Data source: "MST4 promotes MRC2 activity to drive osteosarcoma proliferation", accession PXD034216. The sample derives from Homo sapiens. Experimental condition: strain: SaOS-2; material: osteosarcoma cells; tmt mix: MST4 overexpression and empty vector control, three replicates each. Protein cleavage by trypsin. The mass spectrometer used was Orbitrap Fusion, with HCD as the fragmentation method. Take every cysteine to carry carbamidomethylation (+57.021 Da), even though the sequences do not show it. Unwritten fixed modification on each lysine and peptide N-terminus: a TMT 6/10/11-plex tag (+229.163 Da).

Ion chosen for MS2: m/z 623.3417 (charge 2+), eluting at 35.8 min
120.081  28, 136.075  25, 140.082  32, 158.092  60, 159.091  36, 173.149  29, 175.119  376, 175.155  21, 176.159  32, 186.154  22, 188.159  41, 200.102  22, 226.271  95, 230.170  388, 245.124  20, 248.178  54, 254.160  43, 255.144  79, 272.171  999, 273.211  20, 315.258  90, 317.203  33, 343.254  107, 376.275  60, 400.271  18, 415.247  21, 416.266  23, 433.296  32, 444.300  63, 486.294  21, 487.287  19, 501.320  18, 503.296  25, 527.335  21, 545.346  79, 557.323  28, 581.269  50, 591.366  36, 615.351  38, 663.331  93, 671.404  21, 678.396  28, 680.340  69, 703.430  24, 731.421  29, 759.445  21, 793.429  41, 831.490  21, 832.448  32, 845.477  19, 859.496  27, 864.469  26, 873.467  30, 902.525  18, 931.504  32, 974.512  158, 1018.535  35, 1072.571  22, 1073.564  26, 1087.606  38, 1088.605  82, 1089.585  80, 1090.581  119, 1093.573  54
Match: ITTWQDPR
Estimated probability: 0.99
Next best: n/a
Chemical formula: C53[13C]4H89N14[15N]O16 | Mass error: -2.2 ppm | Bond coverage: 7 of 7 | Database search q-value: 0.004 | Protein match: WW domain-containing transcription regulator protein 1 (WWTR1, Q9GZV5) | Residues: 149-156 | Taxon: Homo sapiens | Measured neutral mass: 1244.669 Da | Order not shown by the fragments: none
Peaks accounted for: 272.171 (y2), 230.170 (whole tag), 175.119 (y1), 974.512 (b6), 343.254 (b1), 315.258 (a1), 255.144 (y2-17), 545.346 (b3), 444.300 (b2), 158.092 (y1-17), 254.160 (y2-18), 159.091 (immonium W), 731.421 (b4), 859.496 (b5), 703.430 (a4), 527.335 (b3-18), 831.490 (a5)